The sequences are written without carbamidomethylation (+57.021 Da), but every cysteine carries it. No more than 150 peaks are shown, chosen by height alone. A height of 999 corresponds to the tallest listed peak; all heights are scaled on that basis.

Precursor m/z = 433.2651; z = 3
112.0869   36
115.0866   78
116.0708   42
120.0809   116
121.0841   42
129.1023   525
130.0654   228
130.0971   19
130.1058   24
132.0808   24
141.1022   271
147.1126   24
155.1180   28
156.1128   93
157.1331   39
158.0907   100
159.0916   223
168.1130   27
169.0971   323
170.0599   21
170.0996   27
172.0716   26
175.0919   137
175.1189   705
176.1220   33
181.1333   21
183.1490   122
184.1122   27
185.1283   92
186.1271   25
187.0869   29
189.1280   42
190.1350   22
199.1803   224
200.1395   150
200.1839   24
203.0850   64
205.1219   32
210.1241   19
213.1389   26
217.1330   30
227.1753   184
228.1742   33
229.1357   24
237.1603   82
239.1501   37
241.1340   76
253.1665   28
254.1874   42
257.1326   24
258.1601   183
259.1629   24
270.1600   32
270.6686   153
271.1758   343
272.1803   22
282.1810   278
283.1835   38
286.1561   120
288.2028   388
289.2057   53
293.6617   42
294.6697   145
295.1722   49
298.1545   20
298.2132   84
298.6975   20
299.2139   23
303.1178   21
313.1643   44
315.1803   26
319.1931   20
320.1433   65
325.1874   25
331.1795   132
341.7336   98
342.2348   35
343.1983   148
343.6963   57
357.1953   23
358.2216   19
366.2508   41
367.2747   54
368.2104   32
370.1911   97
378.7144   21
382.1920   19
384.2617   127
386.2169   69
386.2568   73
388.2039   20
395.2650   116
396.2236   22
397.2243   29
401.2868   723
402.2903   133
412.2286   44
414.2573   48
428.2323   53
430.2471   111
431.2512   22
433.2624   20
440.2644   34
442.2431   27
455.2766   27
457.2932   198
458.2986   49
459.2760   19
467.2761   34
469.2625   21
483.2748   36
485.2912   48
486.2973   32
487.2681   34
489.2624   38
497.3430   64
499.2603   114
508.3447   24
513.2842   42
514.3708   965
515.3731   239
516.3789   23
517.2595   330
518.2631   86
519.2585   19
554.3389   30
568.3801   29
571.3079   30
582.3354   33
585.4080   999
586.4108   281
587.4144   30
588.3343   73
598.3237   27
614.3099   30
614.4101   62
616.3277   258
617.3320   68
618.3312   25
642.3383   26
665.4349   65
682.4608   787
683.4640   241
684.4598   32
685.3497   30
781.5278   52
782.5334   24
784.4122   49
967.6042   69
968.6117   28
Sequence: MAKWVPALLLR
Est. probability: 99%
Molecular formula: C62H104N16O12S; Calculated mass: 1296.7740 Da; Precursor error: -0.4 ppm; Explained intensity: 69%; Order not shown by the fragments: M1-A2
Fragment ions:
585.4080,y5
514.3708,y4
682.4608,y6
401.2868,y3
175.1189,y1
288.2028,y2
271.1758,y2-NH3
517.2595,b4
169.0971,int. PA
586.4108,y5 iso1
282.1810,int. PAL
141.1022,int. PA-CO
616.3277,b5
683.4640,y6 iso1
515.3731,y4 iso1
199.1803,int. LL-CO
159.0916,W immonium
227.1753,int. LL
258.1601,int. WV-CO
200.1395,int. AK
175.0919,a2
402.2903,y3 iso1
331.1795,b3
384.2617,y3-NH3
286.1561,int. WV
395.2650,int. PALL
158.0907,y1-NH3
341.7336,y6^2
185.1283,int. AL
518.2631,b4 iso1
298.2132,int. ALL
588.3343,a5
386.2169,int. AKW
967.6042,y8
617.3320,b5 iso1
665.4349,y6-NH3
497.3430,y4-NH3
203.0850,b2
289.2057,y2 iso1
781.5278,y7
784.4122,b7
157.1331,int. AL-CO
283.1835,int. PAL iso1
489.2624,a4
112.0869,R-NH3 immonium
342.2348,y6^2 iso1
176.1220,y1 iso1
587.4144,y5 iso2
568.3801,y5-NH3
968.6117,y8 iso1
170.0996,int. PA iso1
315.1803,int. KW
618.3312,b5 iso2
782.5334,y7 iso1
259.1629,int. WV-CO iso1
200.1839,int. LL-CO iso1
516.3789,y4 iso2
299.2139,int. ALL iso1
357.1953,b6^2
272.1803,y2-NH3 iso1
433.2624,parent^3

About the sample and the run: Sample conditions: run type: standard. Ion dissociation was performed by HCD. These are synthetic peptides, not a digest.